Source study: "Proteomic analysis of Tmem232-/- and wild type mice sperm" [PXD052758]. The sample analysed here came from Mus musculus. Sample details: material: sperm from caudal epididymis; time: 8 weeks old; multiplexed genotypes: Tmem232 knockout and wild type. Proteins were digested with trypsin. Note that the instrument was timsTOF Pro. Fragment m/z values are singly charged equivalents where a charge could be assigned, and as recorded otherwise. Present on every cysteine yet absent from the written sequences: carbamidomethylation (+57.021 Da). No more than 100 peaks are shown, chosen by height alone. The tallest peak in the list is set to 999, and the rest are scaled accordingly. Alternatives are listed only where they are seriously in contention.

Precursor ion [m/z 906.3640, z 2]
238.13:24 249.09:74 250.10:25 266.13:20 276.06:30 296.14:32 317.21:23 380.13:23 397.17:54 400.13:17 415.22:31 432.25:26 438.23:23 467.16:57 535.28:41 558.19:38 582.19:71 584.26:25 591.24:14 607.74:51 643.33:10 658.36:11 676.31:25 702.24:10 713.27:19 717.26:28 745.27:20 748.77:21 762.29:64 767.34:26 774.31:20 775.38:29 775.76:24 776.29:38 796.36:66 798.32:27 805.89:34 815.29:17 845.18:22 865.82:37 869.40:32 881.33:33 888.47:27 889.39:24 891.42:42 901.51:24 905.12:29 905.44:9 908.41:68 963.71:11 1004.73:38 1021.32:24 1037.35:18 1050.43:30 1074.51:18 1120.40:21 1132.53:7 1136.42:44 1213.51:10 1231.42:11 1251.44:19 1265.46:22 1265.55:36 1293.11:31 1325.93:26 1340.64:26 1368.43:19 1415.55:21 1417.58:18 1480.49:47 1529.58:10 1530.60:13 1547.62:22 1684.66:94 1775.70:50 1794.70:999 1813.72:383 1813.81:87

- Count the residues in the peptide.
  15 residues.

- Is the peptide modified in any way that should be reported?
  No modifications to list.

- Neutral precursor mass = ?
  A neutral mass of 1810.713 Da follows from (m/z − 1.00728) × 2.

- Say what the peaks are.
    317.21 y3 +AVK
  432.25 y4 +D
  676.31 y6 +ED
  775.38 y7 +V
  1050.43 y9 +CD
  1213.51 y10 +Y
  1415.55 y12 +SD
  266.13 b2 +QH
  397.17 b3 +M
  762.29 b6 +SDY
  1037.35 b8 +CD
  1136.42 b9 +V
  1265.46 b10 +E
  415.22 y4-NH3
  1529.58 y13-NH3
  249.09 b2-NH3
  467.16 b4-NH3
  582.19 b5-NH3
  745.27 b6-NH3
  238.13 a2
  250.10 b2-NH3 M+1

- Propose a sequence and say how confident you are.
  1. QHMSDYCDVEDDAVK (confident, 99%)

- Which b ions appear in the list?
  b2, b3, b6, b8, b9 and b10.

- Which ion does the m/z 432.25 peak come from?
  The peak at m/z 432.25 comes from y4, that is, the last 4 residues (DAVK), charge 1+.

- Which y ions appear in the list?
  y3, y4, y6, y7, y9, y10 and y12.